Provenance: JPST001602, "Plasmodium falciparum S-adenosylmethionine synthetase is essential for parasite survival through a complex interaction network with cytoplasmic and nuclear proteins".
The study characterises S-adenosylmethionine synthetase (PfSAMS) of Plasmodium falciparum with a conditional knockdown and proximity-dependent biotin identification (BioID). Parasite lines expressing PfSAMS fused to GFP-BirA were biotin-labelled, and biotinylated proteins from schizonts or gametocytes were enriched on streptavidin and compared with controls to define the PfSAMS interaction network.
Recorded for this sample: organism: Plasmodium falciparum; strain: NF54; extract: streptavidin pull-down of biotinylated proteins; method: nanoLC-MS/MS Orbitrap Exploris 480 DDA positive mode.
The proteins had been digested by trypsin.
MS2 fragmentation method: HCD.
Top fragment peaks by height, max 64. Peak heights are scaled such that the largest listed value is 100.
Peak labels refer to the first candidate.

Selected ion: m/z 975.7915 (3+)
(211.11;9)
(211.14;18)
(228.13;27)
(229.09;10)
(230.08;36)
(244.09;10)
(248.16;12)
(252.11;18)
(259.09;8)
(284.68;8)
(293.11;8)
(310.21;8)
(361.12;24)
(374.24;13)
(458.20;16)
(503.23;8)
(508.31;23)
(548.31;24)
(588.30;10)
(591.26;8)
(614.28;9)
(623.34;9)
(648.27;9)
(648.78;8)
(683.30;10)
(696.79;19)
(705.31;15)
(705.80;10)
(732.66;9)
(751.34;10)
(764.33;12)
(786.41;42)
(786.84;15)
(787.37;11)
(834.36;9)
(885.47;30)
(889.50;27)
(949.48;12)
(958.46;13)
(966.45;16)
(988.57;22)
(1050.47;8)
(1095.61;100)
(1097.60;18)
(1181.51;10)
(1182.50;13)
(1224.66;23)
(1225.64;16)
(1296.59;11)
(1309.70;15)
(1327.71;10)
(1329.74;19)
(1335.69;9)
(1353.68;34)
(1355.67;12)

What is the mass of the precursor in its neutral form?
Computed: 2924.353 Da. Method: (m/z − 1.00728) × 3.

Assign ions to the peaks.
248.16  y2
508.31  y4
623.34  y5
786.41  y6
885.47  y7
1095.61  y9
548.31  y9++
1224.66  y10
1353.68  y11
228.13  b2
614.28  b5
751.34  b6
1181.51  b10
591.26  b10++
648.27  b11++
705.31  b12++
786.84  b13++
1335.69  y11-H2O
211.11  b2-NH3
1050.47  b9-NH3
696.79  b12-NH3++
211.14  PL internal
229.09  NN internal
244.09  NE internal
252.11  HN internal
259.09  EE internal
293.11  YE internal
310.21  PLV internal
588.30  PLVYD internal

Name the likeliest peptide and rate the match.
* INEEQHNTTNNNYEEPLVYDFLTK: firm

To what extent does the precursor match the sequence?
The theoretical m/z is 975.7894, which gives an error of +2.1 ppm.

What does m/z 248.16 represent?
The m/z 248.16 peak is y2, meaning the last 2 residues (TK), charge 1+.

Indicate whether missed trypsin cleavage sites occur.
The peptide contains none.